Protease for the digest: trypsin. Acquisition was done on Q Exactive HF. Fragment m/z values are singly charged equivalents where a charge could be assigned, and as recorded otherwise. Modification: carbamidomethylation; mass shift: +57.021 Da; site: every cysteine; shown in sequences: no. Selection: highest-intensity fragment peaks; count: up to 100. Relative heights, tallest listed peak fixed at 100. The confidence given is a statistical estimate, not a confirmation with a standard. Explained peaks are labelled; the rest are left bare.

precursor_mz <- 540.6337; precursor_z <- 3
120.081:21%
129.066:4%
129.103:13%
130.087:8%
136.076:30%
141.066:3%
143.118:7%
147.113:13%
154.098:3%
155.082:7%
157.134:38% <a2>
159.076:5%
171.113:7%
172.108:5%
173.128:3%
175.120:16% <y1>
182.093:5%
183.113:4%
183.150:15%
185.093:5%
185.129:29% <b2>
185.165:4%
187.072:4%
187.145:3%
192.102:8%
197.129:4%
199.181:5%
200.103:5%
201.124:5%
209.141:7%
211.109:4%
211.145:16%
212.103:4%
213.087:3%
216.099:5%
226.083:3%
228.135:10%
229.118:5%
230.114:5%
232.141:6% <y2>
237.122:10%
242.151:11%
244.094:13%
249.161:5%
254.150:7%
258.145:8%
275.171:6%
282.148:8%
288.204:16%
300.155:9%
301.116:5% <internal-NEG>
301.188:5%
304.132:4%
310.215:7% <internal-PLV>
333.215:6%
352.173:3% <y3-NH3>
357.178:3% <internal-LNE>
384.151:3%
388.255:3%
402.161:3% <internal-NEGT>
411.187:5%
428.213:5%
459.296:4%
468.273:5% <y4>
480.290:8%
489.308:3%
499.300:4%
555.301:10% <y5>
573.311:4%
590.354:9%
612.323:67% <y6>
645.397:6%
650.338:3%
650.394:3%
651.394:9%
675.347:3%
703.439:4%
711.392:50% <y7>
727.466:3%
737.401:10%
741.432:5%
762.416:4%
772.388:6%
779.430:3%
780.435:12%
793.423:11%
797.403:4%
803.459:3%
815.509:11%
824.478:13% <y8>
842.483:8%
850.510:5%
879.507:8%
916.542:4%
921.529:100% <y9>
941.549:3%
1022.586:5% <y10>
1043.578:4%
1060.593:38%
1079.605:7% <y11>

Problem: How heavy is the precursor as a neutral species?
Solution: The m/z less the proton mass (1.00728), all multiplied by 3, is 1618.879 Da.

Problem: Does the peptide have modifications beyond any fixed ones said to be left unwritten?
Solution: Negative.

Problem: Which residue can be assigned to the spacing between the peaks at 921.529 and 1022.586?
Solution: The separation is 101.057, consistent with threonine (T) at residue mass 101.048.

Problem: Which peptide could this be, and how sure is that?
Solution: ALLNEGTPLVGSVHGR
Assignment confidence: 99%

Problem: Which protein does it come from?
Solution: 15-cis-phytoene synthase (crtB3, A0ABY3YV35), residues 249 to 264.

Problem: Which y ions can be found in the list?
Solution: y1, y2, y4, y5, y6, y7, y8, y9, y10 and y11.